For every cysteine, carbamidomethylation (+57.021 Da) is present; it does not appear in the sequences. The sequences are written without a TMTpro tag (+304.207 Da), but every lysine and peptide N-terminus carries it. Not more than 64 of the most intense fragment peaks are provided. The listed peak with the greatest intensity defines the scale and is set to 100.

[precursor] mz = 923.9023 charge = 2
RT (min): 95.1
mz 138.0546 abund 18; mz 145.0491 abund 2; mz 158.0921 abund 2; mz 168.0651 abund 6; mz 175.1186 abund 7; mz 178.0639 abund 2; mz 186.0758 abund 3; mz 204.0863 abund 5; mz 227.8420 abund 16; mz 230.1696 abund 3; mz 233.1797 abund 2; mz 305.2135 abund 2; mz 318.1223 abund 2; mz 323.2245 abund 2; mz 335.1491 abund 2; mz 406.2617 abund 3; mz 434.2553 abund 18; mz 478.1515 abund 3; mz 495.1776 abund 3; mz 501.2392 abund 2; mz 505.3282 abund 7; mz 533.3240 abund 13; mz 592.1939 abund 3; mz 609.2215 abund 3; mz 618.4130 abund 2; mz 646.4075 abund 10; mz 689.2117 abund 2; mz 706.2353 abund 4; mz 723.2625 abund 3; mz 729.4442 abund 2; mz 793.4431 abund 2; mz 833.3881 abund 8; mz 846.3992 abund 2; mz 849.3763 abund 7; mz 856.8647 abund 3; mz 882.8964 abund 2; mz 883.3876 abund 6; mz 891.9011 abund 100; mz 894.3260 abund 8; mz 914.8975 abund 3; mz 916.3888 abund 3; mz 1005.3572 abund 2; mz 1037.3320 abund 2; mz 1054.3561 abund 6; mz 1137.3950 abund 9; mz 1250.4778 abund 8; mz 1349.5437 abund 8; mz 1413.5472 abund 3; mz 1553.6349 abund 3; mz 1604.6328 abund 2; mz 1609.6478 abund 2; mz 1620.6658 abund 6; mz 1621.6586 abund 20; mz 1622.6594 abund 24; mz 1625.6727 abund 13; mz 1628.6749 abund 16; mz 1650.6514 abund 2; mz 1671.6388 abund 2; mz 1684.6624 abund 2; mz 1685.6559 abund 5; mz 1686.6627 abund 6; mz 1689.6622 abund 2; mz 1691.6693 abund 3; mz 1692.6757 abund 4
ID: EVLM(+15.99)CGNNNCCR [99%]
Elemental formula: C64[13C]7H120N22[15N]2O25S4 | Theoretical neutral mass: 1845.7915 Da | Explained intensity: 53% | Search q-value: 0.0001 | Protein match: DNA (cytosine-5)-methyltransferase 3A (DNMT3A, Q9Y6K1) | Position in protein: 545-556 | Taxon: Homo sapiens | Order not shown by the fragments: G6-N7
Peak labels: 158.09 = y1-NH3+, 175.12 = y1+, 305.21 = cleaved tag, 318.12 = y2-NH3+, 335.15 = y2+, 406.26 = a1+, 434.26 = b1+, 478.15 = y3-NH3+, 495.18 = y3+, 505.33 = a2+, 533.32 = b2+, 592.19 = y4-NH3+, 609.22 = y4+, 618.41 = a3+, 646.41 = b3+, 706.24 = y5-NH3+, 723.26 = y5+, 729.44 = b4-CH4SO+, 793.44 = b4+, 891.90 = parent-CH4SO++, 894.33 = y7+, 914.90 = parent-H2O++, 1037.33 = y8-NH3+, 1054.36 = y8+, 1137.40 = y9-CH4SO+, 1250.48 = y10-CH4SO+, 1349.54 = y11-CH4SO+, 1413.55 = y11+

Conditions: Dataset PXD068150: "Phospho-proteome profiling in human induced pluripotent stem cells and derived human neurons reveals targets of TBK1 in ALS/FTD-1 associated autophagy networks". The sample analysed here came from Homo sapiens. The study identifies TBK1 phosphorylation targets linked to ALS/FTD by comparing isogenic induced pluripotent stem cell lines with different TBK1 genotypes, both as proliferating stem cells and as induced excitatory neurons. Samples were multiplexed with TMTpro 18-plex labels and analysed by phosphoproteomics normalised to protein abundance. Conditions of this sample: method: TMTpro 18-plex, Orbitrap HCD MS2. Proteolytic enzyme: trypsin. Peptide fragmentation: HCD.